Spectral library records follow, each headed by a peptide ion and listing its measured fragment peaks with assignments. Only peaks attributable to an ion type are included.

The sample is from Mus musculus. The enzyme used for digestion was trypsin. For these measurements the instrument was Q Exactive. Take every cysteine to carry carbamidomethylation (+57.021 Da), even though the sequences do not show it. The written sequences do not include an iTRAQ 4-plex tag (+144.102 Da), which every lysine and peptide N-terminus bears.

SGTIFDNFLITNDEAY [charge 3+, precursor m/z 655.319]
[102.055, 105] = immonium E
[120.081, 999] = immonium F
[136.076, 747] = immonium Y
[145.108, 54] = whole tag
[182.081, 954] = y1
[187.144, 37] = TI-CO internal
[197.129, 34] = TI-H2O internal
[198.087, 27] = TN-H2O internal
[199.181, 55] = LI-CO internal
[201.087, 34] = EA internal
[202.082, 40] = DN-CO internal
[215.139, 97] = TI internal
[216.098, 168] = TN internal
[217.082, 34] = DE-CO internal
[227.175, 31] = LI internal
[230.077, 202] = DN internal
[234.124, 32] = NF-CO internal
[245.077, 134] = DE internal
[253.118, 164] = y2
[261.160, 30] = IF internal
[262.119, 29] = NF internal
[263.102, 72] = FD internal
[313.114, 49] = TND-H2O internal
[316.114, 104] = DEA internal
[331.124, 280] = TND internal
[359.119, 88] = NDE internal
[362.216, 38] = a3
[372.200, 174] = b3-H2O
[377.146, 104] = FDN internal
[390.211, 245] = b3
[430.158, 46] = NDEA internal
[444.209, 68] = ITND internal
[460.168, 82] = TNDE internal
[475.299, 128] = a4
[485.285, 143] = b4-H2O
[503.295, 639] = b4
[622.368, 54] = a5
[650.364, 270] = b5
[765.391, 660] = b6
[851.435, 87] = a7
[861.425, 43] = b7-H2O
[862.412, 70] = b7-NH3
[879.433, 990] = b7
[998.507, 221] = a8
[1008.496, 55] = b8-H2O
[1009.483, 52] = b8-NH3
[1026.502, 747] = b8
[1111.591, 36] = a9
[1122.560, 84] = b9-NH3
[1139.585, 235] = b9
[1252.667, 30] = b10
Estimated confidence: confident, 99%